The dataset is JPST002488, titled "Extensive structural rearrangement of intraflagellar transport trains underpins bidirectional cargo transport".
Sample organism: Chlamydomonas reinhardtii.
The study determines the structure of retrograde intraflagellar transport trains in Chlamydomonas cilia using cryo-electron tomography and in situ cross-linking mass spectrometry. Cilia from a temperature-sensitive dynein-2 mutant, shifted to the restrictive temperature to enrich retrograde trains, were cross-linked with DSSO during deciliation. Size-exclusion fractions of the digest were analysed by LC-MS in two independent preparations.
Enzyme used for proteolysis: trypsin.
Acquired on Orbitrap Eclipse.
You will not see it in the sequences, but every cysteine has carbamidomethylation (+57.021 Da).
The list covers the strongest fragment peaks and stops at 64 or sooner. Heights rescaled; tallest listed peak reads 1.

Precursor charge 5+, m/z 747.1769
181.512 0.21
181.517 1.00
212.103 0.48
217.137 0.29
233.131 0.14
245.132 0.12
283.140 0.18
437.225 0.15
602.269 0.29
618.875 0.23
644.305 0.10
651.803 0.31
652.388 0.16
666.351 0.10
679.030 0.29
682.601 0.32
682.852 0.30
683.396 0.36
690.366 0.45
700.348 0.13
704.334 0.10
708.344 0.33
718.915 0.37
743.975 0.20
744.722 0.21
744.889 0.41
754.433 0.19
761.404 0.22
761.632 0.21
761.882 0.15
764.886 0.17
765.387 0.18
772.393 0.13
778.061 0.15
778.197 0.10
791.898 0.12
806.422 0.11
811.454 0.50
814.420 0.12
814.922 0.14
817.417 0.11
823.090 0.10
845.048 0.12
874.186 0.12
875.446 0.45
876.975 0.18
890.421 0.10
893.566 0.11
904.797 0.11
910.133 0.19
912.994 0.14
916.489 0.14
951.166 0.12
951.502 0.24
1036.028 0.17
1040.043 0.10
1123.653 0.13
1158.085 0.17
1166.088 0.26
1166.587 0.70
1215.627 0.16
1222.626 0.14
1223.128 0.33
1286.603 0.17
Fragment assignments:
- y6, 690.366
- y7, 761.404
- y8, 875.446
- y22²⁺, 1215.627
- b10²⁺, 602.269
- b11²⁺, 651.803
- b12²⁺, 708.344
- b13²⁺, 764.886
- b14²⁺, 814.420
- b20²⁺, 1166.088
- b21²⁺, 1222.626
- b18-NH3²⁺, 1036.028
- a2, 233.131
- int PNA, 283.140
- b13²⁺ isotope, 765.387
- b14²⁺ isotope, 814.922
- b20²⁺ isotope, 1166.587
- b21²⁺ isotope, 1223.128
Top hit: M[+15.9949]LNEDELRDAVLLVFANKQDLPNAMNAAEITEK
Certainty: 85%
Could also be: something unlisted (prob. 15%)
Modifications: oxidation on M1; Elemental formula: C160H263N43O55S2; Calculated mass: 3730.8546 Da; Error: -1.7 ppm; Bonds covered: 10 of 32; Species: Chlamydomonas reinhardtii; Measured neutral mass: 3730.848 Da